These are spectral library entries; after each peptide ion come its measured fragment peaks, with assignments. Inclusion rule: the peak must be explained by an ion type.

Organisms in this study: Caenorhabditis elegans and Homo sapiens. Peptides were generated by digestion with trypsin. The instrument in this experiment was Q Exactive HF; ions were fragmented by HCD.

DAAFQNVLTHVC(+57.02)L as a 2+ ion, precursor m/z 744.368
110.071;20 (imm H)
120.080;100 (imm F)
133.043;7 (imm C(cam))
159.076;30 (a2)
187.071;61 (b2)
258.108;61 (b3)
274.120;8 (y2-H2O)
292.132;17 (y2)
352.198;12 (LTH internal)
405.176;7 (b4)
451.268;14 (VLTH internal)
528.256;16 (y4)
629.305;9 (y5)
742.394;12 (y6)
955.508;9 (y8)
Probability: 0.99